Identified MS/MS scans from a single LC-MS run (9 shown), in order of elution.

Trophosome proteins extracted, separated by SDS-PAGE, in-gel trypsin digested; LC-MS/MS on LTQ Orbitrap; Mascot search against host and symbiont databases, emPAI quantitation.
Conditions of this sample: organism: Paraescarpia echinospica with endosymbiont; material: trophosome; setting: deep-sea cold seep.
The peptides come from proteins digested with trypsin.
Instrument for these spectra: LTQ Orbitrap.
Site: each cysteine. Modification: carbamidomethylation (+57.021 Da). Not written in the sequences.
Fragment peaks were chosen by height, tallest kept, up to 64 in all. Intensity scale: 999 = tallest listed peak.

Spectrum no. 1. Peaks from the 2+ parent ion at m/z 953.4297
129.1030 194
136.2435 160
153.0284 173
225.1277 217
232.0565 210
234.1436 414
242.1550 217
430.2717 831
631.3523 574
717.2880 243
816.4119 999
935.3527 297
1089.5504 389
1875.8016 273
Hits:
- IQDN[+0.9840]GCGACIGQGGSPVSK - very likely, 90%
Calculated mass: 1904.8357 Da
Measured neutral mass: 1904.845 Da
Residues whose order the peaks leave open: I1-Q2, D3-A8, C9-I10, G11-Q12, G13-S15, P16-V17, S18-K19
Annotation:
ion	m/z
y(9)	816.4119
y(4)	430.2717
y(7)	631.3523
y(2)	234.1436
y(11)	1089.5504
b(2)	242.1550
b(2)-NH3	225.1277
y(1)-H2O	129.1030

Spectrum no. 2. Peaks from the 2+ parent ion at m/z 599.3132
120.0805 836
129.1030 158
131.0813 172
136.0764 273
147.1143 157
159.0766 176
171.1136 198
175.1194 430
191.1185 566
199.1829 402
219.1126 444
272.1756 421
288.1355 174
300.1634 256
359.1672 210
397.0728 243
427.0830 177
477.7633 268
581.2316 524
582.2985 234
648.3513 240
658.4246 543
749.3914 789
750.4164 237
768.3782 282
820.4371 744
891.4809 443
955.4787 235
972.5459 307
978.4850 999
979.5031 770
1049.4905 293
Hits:
- FASAATCTVLR isolated at M+1 - near certain, 99%
Calculated mass: 1195.6019 Da
Measured neutral mass: 1196.612 Da (M+1 peak)
Residues whose order the peaks leave open: F1-A2, C7-L10
Annotation:
ion	m/z
y(9)	978.4850
imm(F)	120.0805
y(6)	749.3914
y(7)	820.4371
a(2)	191.1185
b(2)	219.1126
y(8)	891.4809
y(1)	175.1194
y(5)	648.3513
b(4)-H2O	359.1672
internal AS	159.0766
b(3)-H2O	288.1355
internal AS-CO	131.0813

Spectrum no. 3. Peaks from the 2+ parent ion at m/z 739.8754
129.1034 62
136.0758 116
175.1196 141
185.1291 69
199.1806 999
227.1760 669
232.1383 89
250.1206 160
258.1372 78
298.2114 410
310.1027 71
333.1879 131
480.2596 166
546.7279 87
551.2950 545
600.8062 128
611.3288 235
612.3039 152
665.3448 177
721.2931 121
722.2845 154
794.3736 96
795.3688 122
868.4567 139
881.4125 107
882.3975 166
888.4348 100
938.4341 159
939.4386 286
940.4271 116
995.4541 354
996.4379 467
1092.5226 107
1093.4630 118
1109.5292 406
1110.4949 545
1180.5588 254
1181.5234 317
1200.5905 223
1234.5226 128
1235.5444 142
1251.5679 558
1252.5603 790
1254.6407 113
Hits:
- IIAAN[+0.9840]GGSENAFTGR - very likely, 90%
Calculated mass: 1477.7161 Da
Measured neutral mass: 1477.736 Da
Residues whose order the peaks leave open: none
Annotation:
ion	m/z
a(2)	199.1806
y(13)	1252.5603
b(2)	227.1760
y(5)	551.2950
y(11)	1110.4949
b(3)	298.2114
y(10)	995.4541
y(12)	1181.5234
y(6)	665.3448
y(4)	480.2596
y(9)	938.4341
y(13)-NH3	1235.5444
y(1)	175.1196
y(3)	333.1879
y(11)-NH3	1093.4630
y(8)	881.4125
y(7)	794.3736
y(2)	232.1383
internal IA	185.1291

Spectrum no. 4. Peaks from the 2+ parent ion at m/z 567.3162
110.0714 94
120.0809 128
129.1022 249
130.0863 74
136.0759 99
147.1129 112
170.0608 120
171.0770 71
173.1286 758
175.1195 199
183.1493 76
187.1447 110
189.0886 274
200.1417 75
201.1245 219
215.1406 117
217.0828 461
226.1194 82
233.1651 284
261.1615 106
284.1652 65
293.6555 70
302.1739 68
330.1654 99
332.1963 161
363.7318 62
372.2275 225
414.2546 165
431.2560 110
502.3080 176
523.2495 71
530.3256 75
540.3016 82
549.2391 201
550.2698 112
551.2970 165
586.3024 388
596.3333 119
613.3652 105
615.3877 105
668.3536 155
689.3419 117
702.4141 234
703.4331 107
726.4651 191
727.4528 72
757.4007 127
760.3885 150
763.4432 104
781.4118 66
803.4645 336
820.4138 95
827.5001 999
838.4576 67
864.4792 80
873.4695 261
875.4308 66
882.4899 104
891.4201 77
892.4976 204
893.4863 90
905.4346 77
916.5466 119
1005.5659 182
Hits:
- SELTSLAVNAK isolated at M+1 - near certain, 99%
Calculated mass: 1131.6136 Da
Measured neutral mass: 1132.618 Da (M+1 peak)
Residues whose order the peaks leave open: S1-E2, N9-A10
Annotation:
ion	m/z
b(2)	217.0828
y(8)	803.4645
a(2)	189.0886
y(1)-H2O	129.1022
y(7)	702.4141
y(2)-NH3	201.1245
y(5)	502.3080
y(3)	332.1963
y(9)	916.5466
y(1)	147.1129
y(4)	431.2560
y(6)	615.3877
b(3)	330.1654
y(2)-H2O	200.1417
y(1)-NH3	130.0863
a(3)	302.1739

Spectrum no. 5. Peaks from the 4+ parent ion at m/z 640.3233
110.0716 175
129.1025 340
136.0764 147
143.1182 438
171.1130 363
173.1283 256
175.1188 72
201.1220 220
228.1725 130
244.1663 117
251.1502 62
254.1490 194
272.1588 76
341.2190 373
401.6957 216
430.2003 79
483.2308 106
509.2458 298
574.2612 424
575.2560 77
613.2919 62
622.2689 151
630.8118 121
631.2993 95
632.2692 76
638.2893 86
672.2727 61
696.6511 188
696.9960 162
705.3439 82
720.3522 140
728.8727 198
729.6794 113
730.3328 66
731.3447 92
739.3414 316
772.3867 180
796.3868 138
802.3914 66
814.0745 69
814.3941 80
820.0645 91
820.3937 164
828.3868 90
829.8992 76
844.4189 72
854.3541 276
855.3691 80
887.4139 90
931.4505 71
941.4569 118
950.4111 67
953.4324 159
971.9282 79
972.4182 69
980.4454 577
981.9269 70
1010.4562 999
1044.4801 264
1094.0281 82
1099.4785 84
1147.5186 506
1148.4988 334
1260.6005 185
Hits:
- VASIVKGEDDSPVLHGVDTEGYNR isolated at M+1 - near certain, 99%
Calculated mass: 2556.2456 Da
Measured neutral mass: 2557.264 Da (M+1 peak)
Residues whose order the peaks leave open: S3-I4, G7-E8, P12-V13, G21-N23
Annotation:
ion	m/z
y(9)	1010.4562
y(18)^2	980.4454
y(10)	1147.5186
a(2)	143.1182
y(10)^2	574.2612
b(2)	171.1130
y(6)	739.3414
y(4)	509.2458
y(7)	854.3541
y(19)^2	1044.4801
internal SI-CO	173.1283
internal SI	201.1220
y(13)^2	728.8727
internal ASI-H2O	254.1490
y(19)^3	696.6511
y(11)	1260.6005
y(14)^2	772.3867
imm(H)	110.0716
y(23)^3 13C	820.3937
y(8)	953.4324
imm(Y)	136.0764
y(13)-NH3^2	720.3522
y(22)^3	796.3868
internal VK	228.1725
y(11)^2	630.8118
y(20)^3	729.6794
y(23)^3	820.0645
y(16)^2	887.4139
y(5)	638.2893
y(20)^2	1094.0281
y(18)-NH3^2	971.9282
y(15)^2	829.8992
internal ASI	272.1588
y(1)	175.1188
internal LH	251.1502

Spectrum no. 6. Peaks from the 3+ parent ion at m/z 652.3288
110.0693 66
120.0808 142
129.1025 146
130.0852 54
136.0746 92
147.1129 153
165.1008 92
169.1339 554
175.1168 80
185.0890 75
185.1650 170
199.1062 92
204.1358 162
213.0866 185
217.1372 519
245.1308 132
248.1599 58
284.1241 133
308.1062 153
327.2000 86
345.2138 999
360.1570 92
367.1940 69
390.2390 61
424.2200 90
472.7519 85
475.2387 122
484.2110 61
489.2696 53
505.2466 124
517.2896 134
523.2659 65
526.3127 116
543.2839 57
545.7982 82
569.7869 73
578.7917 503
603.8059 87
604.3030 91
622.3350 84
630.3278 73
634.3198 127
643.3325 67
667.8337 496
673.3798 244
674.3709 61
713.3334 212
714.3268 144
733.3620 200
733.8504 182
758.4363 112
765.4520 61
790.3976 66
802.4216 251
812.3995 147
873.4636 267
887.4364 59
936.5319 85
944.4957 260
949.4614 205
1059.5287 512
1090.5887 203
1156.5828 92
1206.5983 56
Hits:
- MSRLMGASGIHVGTMGYGK isolated at M+2 - near certain, 99%
Calculated mass: 1951.9430 Da
Measured neutral mass: 1953.965 Da (M+2 peak)
Residues whose order the peaks leave open: M1-L4, G6-A7, S8-I10, G13-M15
Annotation:
ion	m/z
y(14)^2	667.8337
y(7)	713.3334
y(9)	949.4614
y(15)^2	733.3620
y(2)	204.1358
y(1)	147.1129
y(8)	812.3995
y(1)-H2O	129.1025
y(9)^2	475.2387
imm(Y)	136.0746
y(12)^2 13C	604.3030
y(4)	424.2200
y(12)^2	603.8059
y(13)-H2O^2	630.3278
y(3)	367.1940
imm(H)	110.0693
y(10)-NH3^2	523.2659
y(12)	1206.5983
y(1)-NH3	130.0852

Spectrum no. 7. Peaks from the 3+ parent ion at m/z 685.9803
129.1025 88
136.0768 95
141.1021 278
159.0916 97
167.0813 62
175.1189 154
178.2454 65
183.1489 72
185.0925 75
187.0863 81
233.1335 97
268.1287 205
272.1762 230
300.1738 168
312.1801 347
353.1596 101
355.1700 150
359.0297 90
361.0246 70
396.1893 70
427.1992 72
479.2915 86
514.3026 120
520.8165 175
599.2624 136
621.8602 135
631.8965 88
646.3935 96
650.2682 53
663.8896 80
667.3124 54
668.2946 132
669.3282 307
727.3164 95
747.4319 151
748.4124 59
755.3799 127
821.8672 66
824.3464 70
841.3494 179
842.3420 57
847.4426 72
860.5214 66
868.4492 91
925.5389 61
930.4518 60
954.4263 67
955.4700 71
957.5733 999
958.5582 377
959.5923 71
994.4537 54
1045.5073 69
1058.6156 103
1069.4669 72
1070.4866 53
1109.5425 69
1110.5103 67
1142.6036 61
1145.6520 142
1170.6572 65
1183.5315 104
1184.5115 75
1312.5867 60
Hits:
- IWLDNTENDLNQGDDHR isolated at M+1 - near certain, 98%
Calculated mass: 2053.9090 Da
Measured neutral mass: 2054.919 Da (M+1 peak)
Residues whose order the peaks leave open: I1-W2, L3-E7, G13-D14
Annotation:
ion	m/z
y(2)	312.1801
a(2)	272.1762
y(7)	841.3494
b(2)	300.1738
y(1)	175.1189
y(5)	599.2624
y(10)	1183.5315
imm(W)	159.0916
y(6)	727.3164
y(3)	427.1992
y(9)	1069.4669
y(8)	954.4263

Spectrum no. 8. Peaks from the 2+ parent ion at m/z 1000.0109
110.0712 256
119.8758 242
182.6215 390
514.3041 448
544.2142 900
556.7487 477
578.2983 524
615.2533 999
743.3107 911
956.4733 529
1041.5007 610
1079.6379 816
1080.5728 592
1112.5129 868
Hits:
- DSFGHAQLGGAAPIVANM[+15.9949]VK - very likely, 90%
Calculated mass: 1997.9993 Da
Measured neutral mass: 1998.007 Da
Residues whose order the peaks leave open: D1-H5, L8-A12, P13-V15, A16-K20
Annotation:
ion	m/z
b(6)	615.2533
b(7)	743.3107
b(5)	544.2142
b(12)	1112.5129
y(5)	578.2983
imm(H)	110.0712

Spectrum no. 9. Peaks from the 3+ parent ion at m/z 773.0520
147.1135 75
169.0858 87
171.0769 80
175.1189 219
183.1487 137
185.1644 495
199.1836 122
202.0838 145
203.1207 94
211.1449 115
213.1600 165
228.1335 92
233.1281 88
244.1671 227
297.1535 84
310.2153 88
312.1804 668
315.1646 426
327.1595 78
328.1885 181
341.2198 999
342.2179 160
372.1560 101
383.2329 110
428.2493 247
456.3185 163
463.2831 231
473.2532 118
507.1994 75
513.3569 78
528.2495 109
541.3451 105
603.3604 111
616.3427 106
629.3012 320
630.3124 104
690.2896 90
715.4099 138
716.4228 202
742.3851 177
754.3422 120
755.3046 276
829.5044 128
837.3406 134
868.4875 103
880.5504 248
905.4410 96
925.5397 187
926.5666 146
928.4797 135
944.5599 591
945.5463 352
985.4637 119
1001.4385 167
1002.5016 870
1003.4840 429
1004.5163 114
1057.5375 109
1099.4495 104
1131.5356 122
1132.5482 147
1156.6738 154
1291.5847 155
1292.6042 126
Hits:
- ISNLLINGAECEPYLTTDHR isolated at M+1 - very likely, 95%
Calculated mass: 2315.1216 Da
Measured neutral mass: 2316.134 Da (M+1 peak)
Residues whose order the peaks leave open: I1-N3, I6-E10, T17-D18
Annotation:
ion	m/z
internal NLL	341.2198
y(8)	1002.5016
y(2)	312.1804
b(3)	315.1646
y(5)	629.3012
b(4)	428.2493
y(1)	175.1189
y(6)	742.3851
y(10)	1291.5847
y(9) 13C	1132.5482
y(9)	1131.5356
y(8)-NH3	985.4637
y(4)	528.2495
b(5)	541.3451
y(7)	905.4410
b(3)-H2O	297.1535